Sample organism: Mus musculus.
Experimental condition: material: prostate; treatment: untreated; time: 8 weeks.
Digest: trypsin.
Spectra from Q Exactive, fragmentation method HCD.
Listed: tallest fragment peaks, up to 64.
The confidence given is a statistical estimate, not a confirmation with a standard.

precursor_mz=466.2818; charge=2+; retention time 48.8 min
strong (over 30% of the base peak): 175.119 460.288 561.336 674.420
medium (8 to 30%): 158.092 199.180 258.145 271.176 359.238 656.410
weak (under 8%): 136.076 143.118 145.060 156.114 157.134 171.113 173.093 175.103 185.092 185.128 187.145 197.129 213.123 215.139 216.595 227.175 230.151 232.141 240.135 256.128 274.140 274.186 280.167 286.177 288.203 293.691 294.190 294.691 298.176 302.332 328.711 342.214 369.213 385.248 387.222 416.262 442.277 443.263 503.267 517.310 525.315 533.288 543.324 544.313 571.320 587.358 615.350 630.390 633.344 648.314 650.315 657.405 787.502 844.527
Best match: SGILTTALR, high, 99%
Mods: none
Theoretical neutral mass: 930.5498 Da
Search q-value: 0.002
Protein: Protein-glutamine gamma-glutamyltransferase 4 (Tgm4, Q8BZH1)
Order taken from the database: none
Fragment annotation: internal GI-CO (143.118), b(2) (145.060), internal AL-CO (157.134), y(1)-NH3 (158.092), internal GI (171.113), internal TA (173.093), y(1) (175.119), internal AL (185.128), internal LT-CO (187.145), internal LT-H2O (197.129), internal IL-CO (199.180), internal LT (215.139), internal IL (227.175), a(3) (230.151), b(3)-H2O (240.135), internal TTA-H2O (256.128), b(3) (258.145), y(2)-NH3 (271.176), internal TTA (274.140), internal TAL (286.177), y(2) (288.203), y(6)-H2O 2+ (328.711), y(3)-NH3 (342.214), y(3) (359.238), y(7)-H2O 2+ (385.248), internal LTTA (387.222), y(4)-H2O (442.277), y(4)-NH3 (443.263), y(4) (460.288), y(5)-H2O (543.324), y(5)-NH3 (544.313), y(5) (561.336), y(6)-H2O (656.410), y(6) (674.420), y(7) (787.502), y(8) (844.527)